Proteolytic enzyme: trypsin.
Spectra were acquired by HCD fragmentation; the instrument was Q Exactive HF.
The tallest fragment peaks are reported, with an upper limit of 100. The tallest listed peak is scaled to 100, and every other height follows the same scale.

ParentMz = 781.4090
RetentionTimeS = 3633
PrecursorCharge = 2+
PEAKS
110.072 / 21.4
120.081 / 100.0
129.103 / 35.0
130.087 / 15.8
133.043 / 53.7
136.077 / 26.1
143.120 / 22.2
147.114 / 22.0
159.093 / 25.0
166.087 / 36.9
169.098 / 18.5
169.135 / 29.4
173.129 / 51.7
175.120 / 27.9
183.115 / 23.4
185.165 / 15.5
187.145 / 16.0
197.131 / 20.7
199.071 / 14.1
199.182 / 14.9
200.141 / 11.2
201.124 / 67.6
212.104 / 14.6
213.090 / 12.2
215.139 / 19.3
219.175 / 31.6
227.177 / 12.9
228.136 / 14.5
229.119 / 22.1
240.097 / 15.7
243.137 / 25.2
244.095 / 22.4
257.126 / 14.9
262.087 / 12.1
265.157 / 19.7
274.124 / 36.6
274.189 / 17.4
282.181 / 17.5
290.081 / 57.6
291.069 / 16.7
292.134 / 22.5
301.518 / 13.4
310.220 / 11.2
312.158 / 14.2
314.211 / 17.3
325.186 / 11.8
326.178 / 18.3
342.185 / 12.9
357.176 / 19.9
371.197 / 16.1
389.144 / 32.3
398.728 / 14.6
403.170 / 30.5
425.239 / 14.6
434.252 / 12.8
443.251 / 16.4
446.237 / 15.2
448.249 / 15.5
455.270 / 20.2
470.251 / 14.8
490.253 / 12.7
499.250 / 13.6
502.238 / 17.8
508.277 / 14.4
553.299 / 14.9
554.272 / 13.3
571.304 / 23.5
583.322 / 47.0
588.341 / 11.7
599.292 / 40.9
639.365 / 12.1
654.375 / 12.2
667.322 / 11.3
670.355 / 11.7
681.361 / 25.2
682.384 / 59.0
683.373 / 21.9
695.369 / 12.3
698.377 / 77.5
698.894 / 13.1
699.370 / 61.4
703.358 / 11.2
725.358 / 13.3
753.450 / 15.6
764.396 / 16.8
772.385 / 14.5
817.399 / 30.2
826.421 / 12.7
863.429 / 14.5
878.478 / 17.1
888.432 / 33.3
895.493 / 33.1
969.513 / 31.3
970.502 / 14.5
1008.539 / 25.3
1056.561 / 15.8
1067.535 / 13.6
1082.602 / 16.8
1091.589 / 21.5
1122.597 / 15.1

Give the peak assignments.
120.08: imm. F; 133.04: imm. C(cam); 166.09: y1; 173.13: a2; 183.12: b2-H2O; 201.12: b2; 265.16: y2; 314.21: b3; 325.19: int QPV; 371.20: int IEQ; 425.24: b4-H2O; 443.25: b4; 499.25: int IEQQ; 502.24: int VLC(cam)E; 553.30: b5-H2O; 571.30: b5; 599.29: int PVLC(cam)E; 667.32: y5; 681.36: b6-H2O; 699.37: b6; 772.39: precursor-H2O^2; 863.43: y7; 878.48: b8-NH3; 895.49: b8

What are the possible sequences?
TVIEQQPVLC(cam)EVF
How sure: 0.99

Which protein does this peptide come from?
Glutathione hydrolase 1 proenzyme (GGT1, P19440), residues 183 to 195; it is shared, with other genes numbering 1.

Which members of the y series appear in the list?
y1, y2, y5 and y7.

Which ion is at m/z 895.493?
The annotation at m/z 895.493 is b8, which stands for the first 8 residues (TVIEQQPV), charge 1+.

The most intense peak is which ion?
m/z 120.081 is assigned as imm. F, that is, the immonium ion of phenylalanine.